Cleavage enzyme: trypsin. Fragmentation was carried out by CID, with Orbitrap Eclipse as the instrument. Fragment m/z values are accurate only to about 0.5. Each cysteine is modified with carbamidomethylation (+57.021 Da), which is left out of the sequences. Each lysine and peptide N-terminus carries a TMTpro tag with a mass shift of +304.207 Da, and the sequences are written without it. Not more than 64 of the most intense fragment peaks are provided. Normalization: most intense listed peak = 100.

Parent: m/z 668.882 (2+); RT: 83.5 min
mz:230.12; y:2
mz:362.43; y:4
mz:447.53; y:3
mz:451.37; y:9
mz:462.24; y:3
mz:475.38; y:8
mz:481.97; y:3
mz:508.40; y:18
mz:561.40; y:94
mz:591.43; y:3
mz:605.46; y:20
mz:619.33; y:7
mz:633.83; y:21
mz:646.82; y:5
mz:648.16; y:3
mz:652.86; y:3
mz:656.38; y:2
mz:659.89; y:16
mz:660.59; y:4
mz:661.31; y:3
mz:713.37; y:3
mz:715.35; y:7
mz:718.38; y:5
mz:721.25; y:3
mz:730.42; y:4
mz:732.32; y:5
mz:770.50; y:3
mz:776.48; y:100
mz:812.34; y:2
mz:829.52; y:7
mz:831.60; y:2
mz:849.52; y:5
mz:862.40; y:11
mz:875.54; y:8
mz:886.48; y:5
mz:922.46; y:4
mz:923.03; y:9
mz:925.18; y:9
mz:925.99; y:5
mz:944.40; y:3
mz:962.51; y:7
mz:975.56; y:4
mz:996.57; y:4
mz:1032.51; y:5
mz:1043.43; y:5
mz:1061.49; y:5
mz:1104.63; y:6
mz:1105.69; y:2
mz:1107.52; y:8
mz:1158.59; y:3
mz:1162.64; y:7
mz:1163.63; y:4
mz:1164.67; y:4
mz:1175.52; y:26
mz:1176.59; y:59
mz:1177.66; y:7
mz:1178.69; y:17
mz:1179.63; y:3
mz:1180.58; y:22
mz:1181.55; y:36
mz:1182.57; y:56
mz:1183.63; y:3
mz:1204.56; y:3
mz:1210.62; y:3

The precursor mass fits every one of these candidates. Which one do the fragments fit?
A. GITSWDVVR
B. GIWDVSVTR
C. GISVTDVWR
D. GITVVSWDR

Answer B: GIWDVSVTR.

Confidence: 99%
Fragment matches:
462.24  y_4
475.38  b_2
561.40  y_5
659.89  p-18^2
661.31  b_3
776.48  b_4
862.40  y_7
875.54  b_5
962.51  b_6
975.56  y_8
1061.49  b_7
1162.64  b_8
1163.63  b_8 M+1